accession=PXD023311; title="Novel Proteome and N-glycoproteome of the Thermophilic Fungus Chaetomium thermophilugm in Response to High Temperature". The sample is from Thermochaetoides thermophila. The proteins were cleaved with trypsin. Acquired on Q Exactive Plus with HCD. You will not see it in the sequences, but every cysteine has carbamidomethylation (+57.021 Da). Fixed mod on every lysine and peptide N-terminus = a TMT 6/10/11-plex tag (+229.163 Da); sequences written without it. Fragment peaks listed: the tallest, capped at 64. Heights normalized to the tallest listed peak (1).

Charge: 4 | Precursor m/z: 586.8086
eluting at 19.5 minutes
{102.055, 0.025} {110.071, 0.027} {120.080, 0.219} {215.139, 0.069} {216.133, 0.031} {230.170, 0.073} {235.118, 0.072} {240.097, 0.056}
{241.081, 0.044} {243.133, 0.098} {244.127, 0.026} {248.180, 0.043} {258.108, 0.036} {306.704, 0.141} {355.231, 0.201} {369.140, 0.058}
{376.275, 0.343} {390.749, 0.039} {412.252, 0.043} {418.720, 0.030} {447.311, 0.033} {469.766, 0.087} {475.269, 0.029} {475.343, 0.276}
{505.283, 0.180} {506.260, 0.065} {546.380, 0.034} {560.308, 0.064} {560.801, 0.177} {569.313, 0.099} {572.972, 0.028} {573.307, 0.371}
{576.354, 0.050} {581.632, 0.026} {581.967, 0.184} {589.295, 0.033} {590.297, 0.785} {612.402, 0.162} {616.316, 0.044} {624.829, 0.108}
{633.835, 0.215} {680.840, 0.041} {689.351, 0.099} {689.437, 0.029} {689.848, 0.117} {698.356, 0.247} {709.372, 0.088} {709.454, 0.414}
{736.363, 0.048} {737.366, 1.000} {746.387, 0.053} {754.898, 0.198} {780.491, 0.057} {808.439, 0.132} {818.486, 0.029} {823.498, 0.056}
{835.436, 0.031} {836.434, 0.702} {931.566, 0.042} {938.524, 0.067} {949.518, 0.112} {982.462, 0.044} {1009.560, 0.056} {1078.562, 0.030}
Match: TGSDFVLEEQADNPHVK
ID confidence: confident, 99%
Mods: only the fixed ones | Formula: C97[13C]8H164N24[15N]2O34 | Error: -2.5 ppm | Intensity explained: 83% | Bonds covered: 14 of 16 | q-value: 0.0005 | Precursor neutral mass: 2343.205 Da | Residues the ladder does not order: T1-S3
Fragment matches: immonium E at 102.055, immonium H at 110.071, immonium F at 120.080, int LE-CO at 215.139, intact tag at 230.170, int PH at 235.118, int EQ-H2O at 240.097, int LE at 243.133, int EQ at 258.108, y3++ at 306.704, y4++ at 355.231, y1 at 376.275, y5++ at 412.252, y6++ at 469.766, b3 at 475.269, y2 at 475.343, y7++ at 505.283, y8-H2O++ at 560.308, y8-NH3++ at 560.801, y8++ at 569.313, b4 at 590.297, y3 at 612.402, y9-H2O++ at 624.829, y9++ at 633.835, y10-H2O++ at 689.351, y10-NH3++ at 689.848, y10++ at 698.356, a5 at 709.372, y4 at 709.454, b5 at 737.366, y11-NH3++ at 746.387, y11++ at 754.898, a6 at 808.439, y5 at 823.498, b6 at 836.434, y6 at 938.524, b7 at 949.518, y7 at 1009.560, b8 at 1078.562